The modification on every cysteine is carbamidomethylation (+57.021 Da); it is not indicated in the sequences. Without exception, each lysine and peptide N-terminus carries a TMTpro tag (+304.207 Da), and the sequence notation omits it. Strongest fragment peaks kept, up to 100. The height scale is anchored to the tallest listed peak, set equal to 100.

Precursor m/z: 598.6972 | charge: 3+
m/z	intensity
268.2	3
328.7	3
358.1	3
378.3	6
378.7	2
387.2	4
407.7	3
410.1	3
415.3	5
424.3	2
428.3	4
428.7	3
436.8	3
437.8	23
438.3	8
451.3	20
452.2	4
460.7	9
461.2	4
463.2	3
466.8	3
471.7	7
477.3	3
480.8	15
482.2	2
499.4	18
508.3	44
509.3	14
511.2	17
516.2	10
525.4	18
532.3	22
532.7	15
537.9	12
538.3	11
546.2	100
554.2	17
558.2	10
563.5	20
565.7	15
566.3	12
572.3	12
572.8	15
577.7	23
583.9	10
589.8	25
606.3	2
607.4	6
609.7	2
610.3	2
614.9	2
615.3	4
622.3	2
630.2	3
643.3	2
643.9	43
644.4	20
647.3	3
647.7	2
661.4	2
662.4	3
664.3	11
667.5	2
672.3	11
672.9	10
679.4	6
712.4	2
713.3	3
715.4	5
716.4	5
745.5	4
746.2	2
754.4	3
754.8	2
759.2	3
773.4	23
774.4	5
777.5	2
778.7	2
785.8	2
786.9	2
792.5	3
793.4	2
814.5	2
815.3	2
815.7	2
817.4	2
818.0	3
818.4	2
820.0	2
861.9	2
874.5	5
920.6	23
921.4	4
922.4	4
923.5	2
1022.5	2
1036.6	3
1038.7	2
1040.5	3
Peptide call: GNPTVFPIGVGK (0.99)
Elemental formula: C71[13C]14H138N16[15N]4O21
Calculated mass: 1793.0697 Da
Backbone bonds with an ion: 7 of 11
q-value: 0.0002
Protein match: peptidylprolyl isomerase (KY5_1441c, A0A291Q428)
Residues: 120-131
Taxon: Streptomyces formicae
Residues whose order the peaks leave open: G1-V5
Ions assigned: y1 at 451.3 | y2 at 508.3 | y3 at 607.4 | y4 at 664.3 | y5 at 777.5 | y6 at 874.5 | y6++ at 437.8 | y7++ at 511.2 | b5 at 773.4 | b6 at 920.6 | b6++ at 460.7 | b8++ at 565.7 | b10++ at 643.9 | b11++ at 672.3 | y1 iso1 at 452.2 | b5 iso1 at 774.4 | b6 iso1 at 921.4

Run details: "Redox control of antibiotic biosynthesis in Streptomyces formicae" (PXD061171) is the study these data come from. Sample from Streptomyces formicae. Experimental condition: material: whole-cell biomass; medium: SFM agar; time: 5 days growth. Protein cleavage by trypsin. Instrument and fragmentation method: Orbitrap Eclipse, CID. Fragments were measured at unit resolution, so match them within 0.5 m/z.